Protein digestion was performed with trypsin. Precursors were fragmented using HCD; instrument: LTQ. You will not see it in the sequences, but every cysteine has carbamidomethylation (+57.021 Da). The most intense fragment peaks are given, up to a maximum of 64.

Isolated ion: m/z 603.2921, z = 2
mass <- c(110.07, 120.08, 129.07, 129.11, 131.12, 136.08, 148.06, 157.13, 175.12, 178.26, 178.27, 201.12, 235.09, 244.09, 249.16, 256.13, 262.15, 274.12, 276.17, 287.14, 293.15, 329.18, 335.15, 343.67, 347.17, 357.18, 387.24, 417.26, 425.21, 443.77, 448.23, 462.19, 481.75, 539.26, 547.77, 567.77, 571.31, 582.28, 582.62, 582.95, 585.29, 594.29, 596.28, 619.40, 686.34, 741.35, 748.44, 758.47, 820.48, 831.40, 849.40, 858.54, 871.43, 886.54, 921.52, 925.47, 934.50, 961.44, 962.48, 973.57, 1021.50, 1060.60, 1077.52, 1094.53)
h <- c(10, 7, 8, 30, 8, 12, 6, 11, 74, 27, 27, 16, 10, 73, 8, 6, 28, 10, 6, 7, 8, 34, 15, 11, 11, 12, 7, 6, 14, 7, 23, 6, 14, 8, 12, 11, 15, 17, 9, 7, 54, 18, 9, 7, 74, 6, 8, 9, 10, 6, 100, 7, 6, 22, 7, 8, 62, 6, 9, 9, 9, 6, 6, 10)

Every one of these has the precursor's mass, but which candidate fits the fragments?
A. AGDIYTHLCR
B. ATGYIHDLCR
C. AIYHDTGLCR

The answer is A.

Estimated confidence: high
Annotation: 175.12 = y1, 335.15 = y2, 448.23 = y3, 585.29 = y4, 686.34 = y5, 343.67 = y5²⁺, 849.40 = y6, 425.21 = y6²⁺, 962.48 = y7, 481.75 = y7²⁺, 1077.52 = y8, 539.26 = y8²⁺, 567.77 = y9²⁺, 129.07 = b2, 244.09 = b3, 357.18 = b4, 871.43 = b8, 831.40 = y6-H2O, 329.18 = a4, 594.29 = p-H2O²⁺, 274.12 = LC internal, 110.07 = Imm-H, 136.08 = Imm-Y